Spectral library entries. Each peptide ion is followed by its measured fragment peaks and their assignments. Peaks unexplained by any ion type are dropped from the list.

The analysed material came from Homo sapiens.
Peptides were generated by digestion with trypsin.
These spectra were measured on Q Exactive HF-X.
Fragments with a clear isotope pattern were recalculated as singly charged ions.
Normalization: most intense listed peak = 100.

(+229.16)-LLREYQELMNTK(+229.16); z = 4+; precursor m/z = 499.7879
102.05; I=4 imm. E
104.05; I=11 imm. M
136.08; I=4 imm. Y
230.17; I=11 cleaved tag
239.17; I=1 y2++
343.25; I=2 b1
376.28; I=22 y1
456.34; I=1 b2
459.31; I=2 y2-H2O
477.32; I=13 y2
572.81; I=2 b7-NH3++
573.36; I=8 y3-H2O
574.34; I=12 y3-NH3
591.37; I=15 y3
612.44; I=2 b3
704.40; I=2 y4-H2O
705.38; I=5 y4-NH3
713.49; I=2 a4
722.41; I=2 y4
724.46; I=4 b4-NH3
741.48; I=4 b4
876.55; I=5 a5
887.52; I=2 b5-NH3
904.55; I=11 b5
1004.61; I=15 a6
1015.58; I=2 b6-NH3
1032.60; I=35 b6
1133.65; I=67 a7
1161.65; I=100 b7
1246.74; I=16 a8
1274.73; I=22 b8
1405.77; I=3 b9
1519.81; I=3 b10
Probability: 0.99